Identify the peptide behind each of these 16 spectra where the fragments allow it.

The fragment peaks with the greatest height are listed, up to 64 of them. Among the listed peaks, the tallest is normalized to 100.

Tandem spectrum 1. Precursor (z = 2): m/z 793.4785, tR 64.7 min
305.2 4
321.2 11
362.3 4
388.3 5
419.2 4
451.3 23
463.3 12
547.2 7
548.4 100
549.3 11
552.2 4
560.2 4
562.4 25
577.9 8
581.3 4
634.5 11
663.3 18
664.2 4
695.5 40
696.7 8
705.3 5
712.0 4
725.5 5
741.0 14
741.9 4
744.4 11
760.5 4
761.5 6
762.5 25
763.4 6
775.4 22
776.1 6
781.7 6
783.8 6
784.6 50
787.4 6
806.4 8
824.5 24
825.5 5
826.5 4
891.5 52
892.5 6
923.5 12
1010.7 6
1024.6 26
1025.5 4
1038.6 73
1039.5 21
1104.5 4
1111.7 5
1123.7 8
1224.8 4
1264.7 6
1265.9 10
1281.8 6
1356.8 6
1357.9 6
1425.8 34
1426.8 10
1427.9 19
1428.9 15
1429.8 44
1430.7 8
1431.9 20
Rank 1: (tmtpro)-GTVTVEFPK(tmtpro) - 0.99
Elemental formula: C61[13C]14H122N12[15N]4O20 | Bonds covered: 8 of 8
Annotated peaks: 362.3 is b1+ | 451.3 is y1+ | 463.3 is b2+ | 548.4 is y2+ | 549.3 is y2+ iso1 | 562.4 is b3+ | 663.3 is b4+ | 664.2 is b4+ iso1 | 695.5 is y3+ | 696.7 is y3+ iso1 | 744.4 is b5-H2O+ | 762.5 is b5+ | 763.4 is b5+ iso1 | 784.6 is precursor-H2O++ | 806.4 is y4-H2O+ | 824.5 is y4+ | 825.5 is y4+ iso1 | 891.5 is b6+ | 892.5 is b6+ iso1 | 923.5 is y5+ | 1024.6 is y6+ | 1025.5 is y6+ iso1 | 1038.6 is b7+ | 1039.5 is b7+ iso1 | 1123.7 is y7+ | 1224.8 is y8+

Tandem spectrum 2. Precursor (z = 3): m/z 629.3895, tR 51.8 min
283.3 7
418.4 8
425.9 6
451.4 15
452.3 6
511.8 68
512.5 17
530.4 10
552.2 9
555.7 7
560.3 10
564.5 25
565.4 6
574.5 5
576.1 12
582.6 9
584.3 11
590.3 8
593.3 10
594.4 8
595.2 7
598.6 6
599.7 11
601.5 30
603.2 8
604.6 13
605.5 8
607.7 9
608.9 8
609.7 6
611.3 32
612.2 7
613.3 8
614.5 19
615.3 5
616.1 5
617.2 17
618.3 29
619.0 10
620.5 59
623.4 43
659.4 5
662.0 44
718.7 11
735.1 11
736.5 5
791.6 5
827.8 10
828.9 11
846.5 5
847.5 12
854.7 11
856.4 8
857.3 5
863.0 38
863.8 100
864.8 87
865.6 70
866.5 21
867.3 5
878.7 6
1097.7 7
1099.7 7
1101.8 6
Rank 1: (tmtpro)-LK(tmtpro)GDQGDLK(tmtpro) - 0.85 or something else - 0.15
Elemental formula: C65[13C]21H147N15[15N]6O24 | Bonds covered: 7 of 8
Annotated peaks: 418.4 is b1+ | 425.9 is b2++ | 451.4 is y1+ | 452.3 is y1+ iso1 | 511.8 is b4++ | 564.5 is y2+ | 565.4 is y2+ iso1 | 576.1 is b5++ | 604.6 is b6++ | 623.4 is precursor-H2O+++ | 662.0 is b7++ | 718.7 is b8++ | 735.1 is y8++ | 736.5 is y4+ | 846.5 is y5-H2O+ | 847.5 is y5-NH3+

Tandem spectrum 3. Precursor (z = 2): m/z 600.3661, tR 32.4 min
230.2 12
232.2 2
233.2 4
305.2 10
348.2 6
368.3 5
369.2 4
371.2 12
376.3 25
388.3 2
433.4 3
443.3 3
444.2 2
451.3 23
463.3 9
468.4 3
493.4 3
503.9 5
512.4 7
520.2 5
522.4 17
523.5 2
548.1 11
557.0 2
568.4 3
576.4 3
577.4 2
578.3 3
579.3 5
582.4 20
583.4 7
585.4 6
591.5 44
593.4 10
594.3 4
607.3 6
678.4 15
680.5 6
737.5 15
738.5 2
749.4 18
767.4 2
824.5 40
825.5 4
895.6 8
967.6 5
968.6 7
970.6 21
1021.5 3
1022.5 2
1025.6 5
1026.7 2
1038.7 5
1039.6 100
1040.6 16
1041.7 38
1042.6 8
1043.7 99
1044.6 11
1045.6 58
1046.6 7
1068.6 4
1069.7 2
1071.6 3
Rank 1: (tmtpro)-ASGSAAK(tmtpro) - 0.90
Elemental formula: C39[13C]14H92N10[15N]4O16 | Bonds covered: 6 of 6
Annotated peaks: 348.2 is a1+ | 376.3 is b1+ | 433.4 is y1-H2O+ | 451.3 is y1+ | 463.3 is b2+ | 520.2 is b3+ | 522.4 is y2+ | 523.5 is y2+ iso1 | 576.4 is y3-NH3+ | 591.5 is precursor-H2O++ | 593.4 is y3+ | 594.3 is y3+ iso1 | 607.3 is b4+ | 678.4 is b5+ | 680.5 is y4+ | 737.5 is y5+ | 738.5 is y5+ iso1 | 749.4 is b6+ | 824.5 is y6+ | 825.5 is y6+ iso1

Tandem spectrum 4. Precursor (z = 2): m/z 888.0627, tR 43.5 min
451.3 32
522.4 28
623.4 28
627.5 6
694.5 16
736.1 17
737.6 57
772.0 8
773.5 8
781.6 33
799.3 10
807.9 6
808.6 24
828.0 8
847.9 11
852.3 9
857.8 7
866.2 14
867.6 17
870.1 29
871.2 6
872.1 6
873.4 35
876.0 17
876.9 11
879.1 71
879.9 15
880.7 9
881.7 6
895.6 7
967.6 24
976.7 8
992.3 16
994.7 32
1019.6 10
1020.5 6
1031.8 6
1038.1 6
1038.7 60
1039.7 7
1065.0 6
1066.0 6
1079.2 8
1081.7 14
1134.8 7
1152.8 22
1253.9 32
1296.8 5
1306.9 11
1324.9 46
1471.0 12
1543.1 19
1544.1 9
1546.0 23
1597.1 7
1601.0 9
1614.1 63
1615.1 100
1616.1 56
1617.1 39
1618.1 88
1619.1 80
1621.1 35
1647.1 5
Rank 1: (tmtpro)-K(tmtpro)ASVSATAK(tmtpro) - 0.99
Elemental formula: C60[13C]21H142N14[15N]6O22 | Bonds covered: 8 of 8
Annotated peaks: 451.3 is y1+ | 522.4 is y2+ | 623.4 is y3+ | 627.5 is b7++ | 694.5 is y4+ | 737.6 is b1+ | 781.6 is y5+ | 808.6 is b2+ | 867.6 is a3+ | 879.1 is precursor-H2O++ | 895.6 is b3+ | 967.6 is y7+ | 976.7 is b4-H2O+ | 994.7 is b4+ | 1038.7 is y8+ | 1039.7 is y8+ iso1 | 1081.7 is b5+ | 1134.8 is b6-H2O+ | 1152.8 is b6+ | 1253.9 is b7+ | 1306.9 is b8-H2O+ | 1324.9 is b8+

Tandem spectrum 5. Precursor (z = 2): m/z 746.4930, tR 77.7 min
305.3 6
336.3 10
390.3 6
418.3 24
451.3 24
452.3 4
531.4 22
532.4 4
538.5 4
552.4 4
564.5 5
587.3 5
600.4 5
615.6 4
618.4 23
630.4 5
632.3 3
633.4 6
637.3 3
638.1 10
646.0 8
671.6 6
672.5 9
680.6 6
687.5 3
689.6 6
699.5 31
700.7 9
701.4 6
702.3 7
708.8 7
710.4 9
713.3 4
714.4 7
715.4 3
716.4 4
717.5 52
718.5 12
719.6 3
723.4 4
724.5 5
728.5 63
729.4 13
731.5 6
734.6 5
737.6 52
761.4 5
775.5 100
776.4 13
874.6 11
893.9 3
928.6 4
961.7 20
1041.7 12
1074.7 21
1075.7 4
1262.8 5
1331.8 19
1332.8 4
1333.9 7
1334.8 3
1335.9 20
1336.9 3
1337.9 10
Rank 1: (tmtpro)-LLSVPNIK(tmtpro) - 0.90
Elemental formula: C57[13C]14H124N12[15N]4O17 | Bonds covered: 6 of 7
Annotated peaks: 390.3 is a1+ | 418.3 is b1+ | 451.3 is y1+ | 452.3 is y1+ iso1 | 531.4 is b2+ | 532.4 is b2+ iso1 | 564.5 is y2+ | 600.4 is b3-H2O+ | 618.4 is b3+ | 689.6 is a4+ | 699.5 is b4-H2O+ | 700.7 is b4-H2O+ iso1 | 717.5 is b4+ | 718.5 is b4+ iso1 | 737.6 is precursor-H2O++ | 775.5 is y4+ | 776.4 is y4+ iso1 | 874.6 is y5+ | 928.6 is b6+ | 961.7 is y6+ | 1041.7 is b7+ | 1074.7 is y7+ | 1075.7 is y7+ iso1

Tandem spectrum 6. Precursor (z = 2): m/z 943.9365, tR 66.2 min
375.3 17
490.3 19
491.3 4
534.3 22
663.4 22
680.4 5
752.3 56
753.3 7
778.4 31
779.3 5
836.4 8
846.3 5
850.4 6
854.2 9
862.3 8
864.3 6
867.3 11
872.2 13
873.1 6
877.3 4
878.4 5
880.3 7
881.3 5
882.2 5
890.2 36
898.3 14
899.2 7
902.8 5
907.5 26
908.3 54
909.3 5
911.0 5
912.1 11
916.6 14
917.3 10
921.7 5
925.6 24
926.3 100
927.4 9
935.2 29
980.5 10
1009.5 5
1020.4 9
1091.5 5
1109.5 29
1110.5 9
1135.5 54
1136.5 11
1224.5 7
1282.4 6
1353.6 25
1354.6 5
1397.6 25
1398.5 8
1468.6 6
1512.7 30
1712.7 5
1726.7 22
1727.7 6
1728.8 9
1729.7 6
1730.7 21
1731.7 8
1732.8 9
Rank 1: (tmtpro)-NDEDEIDFDDLSR - 0.99
Elemental formula: C72[13C]7H120N18[15N]2O33 | Bonds covered: 10 of 12
Annotated peaks: 375.3 is y3+ | 490.3 is y4+ | 491.3 is y4+ iso1 | 534.3 is b2+ | 663.4 is b3+ | 752.3 is y6+ | 753.3 is y6+ iso1 | 778.4 is b4+ | 779.3 is b4+ iso1 | 850.4 is y7-NH3+ | 867.3 is y7+ | 907.5 is b5+ | 935.2 is precursor-H2O++ | 980.5 is y8+ | 1020.4 is b6+ | 1091.5 is y9-H2O+ | 1109.5 is y9+ | 1110.5 is y9+ iso1 | 1135.5 is b7+ | 1136.5 is b7+ iso1 | 1224.5 is y10+ | 1353.6 is y11+ | 1354.6 is y11+ iso1 | 1397.6 is b9+ | 1398.5 is b9+ iso1 | 1468.6 is y12+ | 1512.7 is b10+ | 1712.7 is b12+

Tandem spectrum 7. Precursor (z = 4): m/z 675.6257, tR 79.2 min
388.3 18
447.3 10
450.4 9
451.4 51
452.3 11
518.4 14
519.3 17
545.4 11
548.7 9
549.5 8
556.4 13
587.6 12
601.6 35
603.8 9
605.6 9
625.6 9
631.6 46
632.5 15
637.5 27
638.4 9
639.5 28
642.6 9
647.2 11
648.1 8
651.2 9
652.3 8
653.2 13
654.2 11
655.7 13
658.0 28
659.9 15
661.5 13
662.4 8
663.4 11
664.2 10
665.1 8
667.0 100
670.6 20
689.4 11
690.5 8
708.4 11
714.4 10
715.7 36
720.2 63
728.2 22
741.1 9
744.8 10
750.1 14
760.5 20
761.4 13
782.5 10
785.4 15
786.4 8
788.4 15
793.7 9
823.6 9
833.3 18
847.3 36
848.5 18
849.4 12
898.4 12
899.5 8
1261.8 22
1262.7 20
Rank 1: (tmtpro)-VDLGAFK(tmtpro)VPEHLNDAYFR - 0.95
Elemental formula: C113[13C]14H193N27[15N]4O33 | Bonds covered: 8 of 17
Annotated peaks: 518.4 is y8++ | 519.3 is b2+ | 556.4 is y4+ | 601.6 is b11+++ | 631.6 is y10++ | 661.5 is a4+ or b7-H2O++ | 670.6 is b7++ | 715.7 is b14+++ | 720.2 is b8++ | 760.5 is b5+ | 761.4 is b5+ iso1 | 785.4 is y6+ | 786.4 is y6+ iso1 | 833.3 is b10++ | 898.4 is y7+ | 899.5 is y7+ iso1 | 1261.8 is y10+ | 1262.7 is y10+ iso1

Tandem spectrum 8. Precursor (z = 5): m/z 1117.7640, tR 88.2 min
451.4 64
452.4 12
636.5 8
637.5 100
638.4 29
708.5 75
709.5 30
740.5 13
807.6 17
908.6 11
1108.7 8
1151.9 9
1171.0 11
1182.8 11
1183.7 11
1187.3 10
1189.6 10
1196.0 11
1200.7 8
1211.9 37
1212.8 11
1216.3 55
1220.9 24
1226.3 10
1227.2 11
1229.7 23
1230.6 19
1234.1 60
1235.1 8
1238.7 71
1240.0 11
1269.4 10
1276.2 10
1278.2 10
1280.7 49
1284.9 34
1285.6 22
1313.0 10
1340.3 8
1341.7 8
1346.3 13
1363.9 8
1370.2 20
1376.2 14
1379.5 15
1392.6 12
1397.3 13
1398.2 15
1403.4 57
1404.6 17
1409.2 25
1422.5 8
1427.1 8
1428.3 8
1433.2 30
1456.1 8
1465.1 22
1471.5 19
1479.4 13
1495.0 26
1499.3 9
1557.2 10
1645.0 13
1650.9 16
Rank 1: no confident match

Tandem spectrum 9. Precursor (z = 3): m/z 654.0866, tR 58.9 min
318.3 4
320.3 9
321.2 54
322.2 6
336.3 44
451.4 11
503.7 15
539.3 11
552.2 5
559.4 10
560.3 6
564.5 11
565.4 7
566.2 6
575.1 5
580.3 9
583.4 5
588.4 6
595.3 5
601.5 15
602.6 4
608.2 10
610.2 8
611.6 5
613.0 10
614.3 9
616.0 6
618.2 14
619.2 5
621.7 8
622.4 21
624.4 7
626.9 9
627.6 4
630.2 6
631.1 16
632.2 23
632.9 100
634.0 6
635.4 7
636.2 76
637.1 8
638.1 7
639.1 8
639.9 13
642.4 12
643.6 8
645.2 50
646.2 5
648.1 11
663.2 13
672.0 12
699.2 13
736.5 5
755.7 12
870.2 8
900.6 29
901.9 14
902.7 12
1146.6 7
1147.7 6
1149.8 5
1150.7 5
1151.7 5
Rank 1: (tmtpro)-K(tmtpro)VGIAM(ox)TAIK(tmtpro) - 0.60 or something else - 0.40
Annotated peaks: 318.3 is y3++ | 451.4 is y1+ | 539.3 is b5++ | 564.5 is y2+ | 635.4 is y3+ | 648.1 is precursor-H2O+++ | 663.2 is b7++ | 699.2 is b8++ | 736.5 is y4+ | 755.7 is b9++

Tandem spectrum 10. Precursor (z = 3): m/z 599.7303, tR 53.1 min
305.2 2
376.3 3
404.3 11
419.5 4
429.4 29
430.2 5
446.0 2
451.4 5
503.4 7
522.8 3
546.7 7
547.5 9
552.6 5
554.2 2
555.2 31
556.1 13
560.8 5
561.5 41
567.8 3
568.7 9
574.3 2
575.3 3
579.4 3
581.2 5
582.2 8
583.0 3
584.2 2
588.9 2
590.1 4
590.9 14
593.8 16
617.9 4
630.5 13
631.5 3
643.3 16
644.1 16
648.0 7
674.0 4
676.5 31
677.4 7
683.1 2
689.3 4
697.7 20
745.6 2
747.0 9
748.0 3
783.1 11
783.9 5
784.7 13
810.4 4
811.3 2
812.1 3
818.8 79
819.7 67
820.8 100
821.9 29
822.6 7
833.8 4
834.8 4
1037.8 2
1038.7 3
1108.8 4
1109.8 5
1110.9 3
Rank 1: (tmtpro)-VVVSK(tmtpro)PQK(tmtpro) - 0.80 or something else - 0.20
Annotated peaks: 376.3 is a1+ | 404.3 is b1+ | 451.4 is y1+ | 503.4 is b2+ | 555.2 is y4++ | 561.5 is b5++ | 579.4 is y2+ | 593.8 is precursor-H2O+++ | 648.0 is y6++ | 674.0 is b7++ | 676.5 is y3+ | 677.4 is y3+ iso1 | 689.3 is b4+ | 697.7 is y7++ | 1108.8 is y4+

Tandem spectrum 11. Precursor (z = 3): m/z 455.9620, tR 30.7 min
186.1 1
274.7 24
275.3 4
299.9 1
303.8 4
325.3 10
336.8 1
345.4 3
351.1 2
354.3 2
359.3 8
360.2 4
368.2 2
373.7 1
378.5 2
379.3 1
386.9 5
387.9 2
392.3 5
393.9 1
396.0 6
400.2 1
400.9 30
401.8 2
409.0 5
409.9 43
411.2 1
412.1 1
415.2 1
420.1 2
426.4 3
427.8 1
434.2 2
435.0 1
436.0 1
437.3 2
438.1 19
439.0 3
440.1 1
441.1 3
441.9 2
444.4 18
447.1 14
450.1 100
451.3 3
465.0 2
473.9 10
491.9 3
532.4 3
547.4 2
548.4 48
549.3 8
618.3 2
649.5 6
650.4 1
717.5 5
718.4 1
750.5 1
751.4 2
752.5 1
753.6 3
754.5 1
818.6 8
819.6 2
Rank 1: (tmtpro)-TTPLTPK(tmtpro) - 0.15 or (tmtpro)-NGAGIVVK(tmtpro) - 0.10 or something else - 0.75
More than one peptide fits the precursor and some of the fragments.
Annotated peaks under the best match: 274.7 is y2++ | 325.3 is y3++ | 359.3 is b4++ | 400.9 is b5-H2O++ | 409.9 is b5++ | 450.1 is precursor-H2O+++ | 451.3 is y1+ | 548.4 is y2+ | 549.3 is y2+ iso1 | 649.5 is y3+ | 650.4 is y3+ iso1 | 717.5 is b4+ | 718.4 is b4+ iso1 | 818.6 is b5+ | 819.6 is b5+ iso1

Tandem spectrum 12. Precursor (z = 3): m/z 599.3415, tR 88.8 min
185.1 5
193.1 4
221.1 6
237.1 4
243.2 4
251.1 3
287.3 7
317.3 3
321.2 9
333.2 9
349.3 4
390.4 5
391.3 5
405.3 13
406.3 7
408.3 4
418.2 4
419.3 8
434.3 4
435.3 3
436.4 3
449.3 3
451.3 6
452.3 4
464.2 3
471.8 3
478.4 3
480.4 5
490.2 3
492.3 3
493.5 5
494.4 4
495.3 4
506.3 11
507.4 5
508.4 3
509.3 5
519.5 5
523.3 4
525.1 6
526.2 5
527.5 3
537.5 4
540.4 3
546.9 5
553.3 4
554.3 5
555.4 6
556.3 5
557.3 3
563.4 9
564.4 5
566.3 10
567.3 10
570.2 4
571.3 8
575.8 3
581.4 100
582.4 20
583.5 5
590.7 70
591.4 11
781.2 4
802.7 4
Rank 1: no confident match

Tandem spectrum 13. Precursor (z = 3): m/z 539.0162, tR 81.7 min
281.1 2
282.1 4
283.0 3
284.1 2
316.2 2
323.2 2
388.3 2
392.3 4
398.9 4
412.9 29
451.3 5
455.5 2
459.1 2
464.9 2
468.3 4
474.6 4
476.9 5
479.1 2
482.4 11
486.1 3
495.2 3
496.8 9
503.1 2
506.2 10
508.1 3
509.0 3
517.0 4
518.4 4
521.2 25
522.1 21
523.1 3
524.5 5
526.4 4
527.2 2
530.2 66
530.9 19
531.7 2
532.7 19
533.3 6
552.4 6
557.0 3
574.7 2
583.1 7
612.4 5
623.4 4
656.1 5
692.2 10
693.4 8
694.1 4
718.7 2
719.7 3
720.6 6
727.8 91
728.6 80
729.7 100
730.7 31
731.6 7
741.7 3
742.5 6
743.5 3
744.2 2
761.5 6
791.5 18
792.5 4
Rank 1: (tmtpro)-SK(tmtpro)PAATK(tmtpro) - 0.90
Elemental formula: C54[13C]21H130N12[15N]6O19 | Bonds covered: 5 of 6
Annotated peaks: 392.3 is b1+ | 412.9 is b2++ | 451.3 is y1+ | 496.8 is b4++ | 532.7 is b5++ | 552.4 is y2+ | 623.4 is y3+ | 791.5 is y5+ | 792.5 is y5+ iso1

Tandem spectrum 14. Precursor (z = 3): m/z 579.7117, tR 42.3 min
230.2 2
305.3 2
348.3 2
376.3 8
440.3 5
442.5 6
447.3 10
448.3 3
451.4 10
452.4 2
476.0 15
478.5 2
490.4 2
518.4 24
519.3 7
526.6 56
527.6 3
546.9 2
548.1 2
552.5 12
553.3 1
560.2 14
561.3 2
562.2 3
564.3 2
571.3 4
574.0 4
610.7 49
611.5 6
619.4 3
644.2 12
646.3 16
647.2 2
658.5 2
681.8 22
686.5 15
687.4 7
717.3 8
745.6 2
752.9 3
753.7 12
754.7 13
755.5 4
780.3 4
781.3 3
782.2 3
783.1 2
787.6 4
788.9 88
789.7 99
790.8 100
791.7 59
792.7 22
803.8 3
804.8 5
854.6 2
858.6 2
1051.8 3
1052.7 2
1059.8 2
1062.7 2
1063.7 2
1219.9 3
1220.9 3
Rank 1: (tmtpro)-AAAPAPAK(tmtpro)K(tmtpro) - 0.98
Elemental formula: C61[13C]21H140N14[15N]6O19 | Bonds covered: 7 of 8
Annotated peaks: 376.3 is b1+ | 442.5 is y2++ | 447.3 is b2+ | 448.3 is b2+ iso1 | 451.4 is y1+ | 452.4 is y1+ iso1 | 490.4 is a3+ | 518.4 is b3+ | 519.3 is b3+ iso1 | 526.6 is y4++ | 562.2 is y5++ | 610.7 is y6++ | 644.2 is b8++ | 646.3 is y7++ | 681.8 is y8++ | 686.5 is b5+ | 687.4 is b5+ iso1 | 854.6 is b7+ | 1051.8 is y4+ | 1052.7 is y4+ iso1 | 1219.9 is y6+

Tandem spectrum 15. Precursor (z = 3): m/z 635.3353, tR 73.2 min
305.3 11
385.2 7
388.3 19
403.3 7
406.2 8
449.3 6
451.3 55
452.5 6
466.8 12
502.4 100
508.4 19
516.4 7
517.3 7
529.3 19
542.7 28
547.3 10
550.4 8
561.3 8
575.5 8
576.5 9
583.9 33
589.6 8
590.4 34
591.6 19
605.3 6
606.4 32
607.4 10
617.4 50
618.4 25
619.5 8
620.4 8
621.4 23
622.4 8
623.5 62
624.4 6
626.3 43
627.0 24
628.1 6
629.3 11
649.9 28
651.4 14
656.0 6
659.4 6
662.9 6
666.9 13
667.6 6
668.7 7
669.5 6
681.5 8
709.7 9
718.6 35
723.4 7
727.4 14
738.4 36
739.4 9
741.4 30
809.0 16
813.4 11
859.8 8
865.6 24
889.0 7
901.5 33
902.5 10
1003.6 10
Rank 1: (tmtpro)-VAMPDNAYSTVYLR - 0.90
Elemental formula: C79[13C]7H135N19[15N]2O25S | Bonds covered: 8 of 13
Annotated peaks: 451.3 is y3+ | 452.5 is y3+ iso1 | 502.4 is b7++ | 550.4 is y4+ | 583.9 is b8++ | 606.4 is b3+ | 607.4 is b3+ iso1 | 629.3 is precursor-H2O+++ | 649.9 is y11++ | 651.4 is y5+ | 718.6 is b11-H2O++ | 727.4 is b11++ | 738.4 is y6+ | 739.4 is y6+ iso1 | 809.0 is b12++ | 865.6 is b13++ | 901.5 is y7+ | 902.5 is y7+ iso1 | 1003.6 is b7+

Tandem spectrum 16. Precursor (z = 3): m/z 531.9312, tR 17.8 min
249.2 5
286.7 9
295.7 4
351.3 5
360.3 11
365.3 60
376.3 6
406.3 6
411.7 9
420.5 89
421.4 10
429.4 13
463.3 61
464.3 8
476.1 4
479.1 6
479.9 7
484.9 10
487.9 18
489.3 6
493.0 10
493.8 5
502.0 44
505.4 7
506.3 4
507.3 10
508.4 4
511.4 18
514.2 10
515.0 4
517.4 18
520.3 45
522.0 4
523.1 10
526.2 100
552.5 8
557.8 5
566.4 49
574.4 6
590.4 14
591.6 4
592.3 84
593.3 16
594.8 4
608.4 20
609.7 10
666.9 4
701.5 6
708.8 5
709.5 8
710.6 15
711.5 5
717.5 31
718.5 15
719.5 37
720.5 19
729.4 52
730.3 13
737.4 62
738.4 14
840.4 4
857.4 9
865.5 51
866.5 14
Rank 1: (tmtpro)-TTTEQHESNSR - 0.99
Elemental formula: C57[13C]7H105N19[15N]2O26 | Bonds covered: 10 of 10
Annotated peaks: 286.7 is y7+++ | 365.3 is y6++ | 376.3 is y3+ | 406.3 is b1+ | 429.4 is y7++ | 463.3 is y4+ | 464.3 is y4+ iso1 | 484.9 is y8-H2O++ | 489.3 is b2-H2O+ | 502.0 is b6++ | 507.3 is b2+ | 508.4 is b2+ iso1 | 526.2 is precursor-H2O+++ | 566.4 is b7++ | 590.4 is b3-H2O+ | 591.6 is b3-H2O+ iso1 | 592.3 is y5+ | 593.3 is y5+ iso1 | 594.8 is y10++ | 608.4 is b3+ | 609.7 is b8++ | 666.9 is b9++ | 710.6 is b10++ | 719.5 is b4-H2O+ | 720.5 is b4-H2O+ iso1 | 729.4 is y6+ | 730.3 is y6+ iso1 | 737.4 is b4+ | 738.4 is b4+ iso1 | 840.4 is y7-NH3+ | 857.4 is y7+ | 865.5 is b5+ | 866.5 is b5+ iso1

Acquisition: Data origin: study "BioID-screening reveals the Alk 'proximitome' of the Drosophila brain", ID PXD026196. The sample originates from Drosophila melanogaster. Recorded for this sample: material: larval brain; extract: streptavidin pull-down of biotinylated proteins. The protease here was trypsin. The mass spectrometer used was Orbitrap Fusion Lumos, with CID as the fragmentation method. Fragment tolerance: 0.5 m/z.